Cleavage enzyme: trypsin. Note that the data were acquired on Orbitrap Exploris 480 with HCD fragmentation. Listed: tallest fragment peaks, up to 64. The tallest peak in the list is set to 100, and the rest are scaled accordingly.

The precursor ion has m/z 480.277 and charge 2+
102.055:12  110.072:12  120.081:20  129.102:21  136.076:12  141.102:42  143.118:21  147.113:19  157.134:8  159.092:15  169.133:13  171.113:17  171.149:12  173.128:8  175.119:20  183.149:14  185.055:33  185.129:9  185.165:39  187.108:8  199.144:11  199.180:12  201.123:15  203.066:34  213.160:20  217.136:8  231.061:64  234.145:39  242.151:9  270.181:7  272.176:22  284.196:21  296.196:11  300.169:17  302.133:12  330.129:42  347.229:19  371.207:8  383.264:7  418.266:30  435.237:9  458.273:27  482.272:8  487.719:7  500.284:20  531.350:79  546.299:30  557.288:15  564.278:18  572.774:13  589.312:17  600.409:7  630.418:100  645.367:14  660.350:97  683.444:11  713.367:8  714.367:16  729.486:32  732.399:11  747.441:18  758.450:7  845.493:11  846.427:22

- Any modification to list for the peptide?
  No, none to report.

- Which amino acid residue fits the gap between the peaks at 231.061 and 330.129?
  The step is 99.068; valine (V) has residue mass 99.068 and matches it.

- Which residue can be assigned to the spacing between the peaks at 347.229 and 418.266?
  A residue mass of 71.037, that of alanine (A), matches the observed gap of 71.037.

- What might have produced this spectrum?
  DDVVLAISK (prob. 0.99)

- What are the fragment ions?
  129.102 → y1-H2O
147.113 → y1
201.123 → y4-NH3^2
203.066 → a2
231.061 → b2
234.145 → y2
284.196 → internal-VLA
302.133 → a3
330.129 → b3
347.229 → y3
383.264 → internal-VVLA
418.266 → y4
531.350 → y5
630.418 → y6
729.486 → y7

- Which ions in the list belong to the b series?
  b2 and b3.

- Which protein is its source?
  Arabinose 5-phosphate isomerase (kdsD, Q1MBW5, Rhizobium johnstonii), residues 102 to 110 (not unique: other genes encoding it, 16).

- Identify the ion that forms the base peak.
  You are looking at y6 at m/z 630.418, which corresponds to the last 6 residues (VLAISK), charge 1+.

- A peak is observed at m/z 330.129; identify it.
  For m/z 330.129, the assignment is b3: the first 3 residues (DDV), charge 1+.